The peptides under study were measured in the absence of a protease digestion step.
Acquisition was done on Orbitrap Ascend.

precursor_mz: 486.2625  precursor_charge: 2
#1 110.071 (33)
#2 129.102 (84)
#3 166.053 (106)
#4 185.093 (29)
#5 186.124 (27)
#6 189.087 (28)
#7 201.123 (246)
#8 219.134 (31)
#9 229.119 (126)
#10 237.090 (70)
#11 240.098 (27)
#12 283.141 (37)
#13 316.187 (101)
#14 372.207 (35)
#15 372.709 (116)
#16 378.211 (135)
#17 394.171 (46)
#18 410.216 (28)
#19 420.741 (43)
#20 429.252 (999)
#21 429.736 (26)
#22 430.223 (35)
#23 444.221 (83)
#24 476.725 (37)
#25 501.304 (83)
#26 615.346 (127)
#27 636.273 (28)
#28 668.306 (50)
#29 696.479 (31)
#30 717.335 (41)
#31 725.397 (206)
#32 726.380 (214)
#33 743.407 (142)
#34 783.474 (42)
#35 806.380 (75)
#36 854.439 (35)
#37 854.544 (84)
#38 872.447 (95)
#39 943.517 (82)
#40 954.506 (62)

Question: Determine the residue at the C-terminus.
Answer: It is leucine or isoleucine (L/I).

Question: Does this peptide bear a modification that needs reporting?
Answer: The answer is no.

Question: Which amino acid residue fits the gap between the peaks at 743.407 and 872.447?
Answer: The spacing of 129.040 matches glutamate (E), whose residue mass is 129.043.

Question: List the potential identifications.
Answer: VEQNGKPSL
Confidence: firm

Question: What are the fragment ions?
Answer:
201.123,a2
726.380,y7-NH3
725.397,y7-H2O
743.407,y7
615.346,y6
229.119,b2
316.187,y3
872.447,y8
501.304,y5
372.207,y7++
854.439,y8-H2O
219.134,y2

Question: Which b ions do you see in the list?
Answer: b2.

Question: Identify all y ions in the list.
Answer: y2, y3, y5, y6, y7 and y8.

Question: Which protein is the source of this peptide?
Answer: Dual E2 ubiquitin-conjugating enzyme/E3 ubiquitin-protein ligase BIRC6 (BIRC6, Q9NR09), residues 1142 to 1150.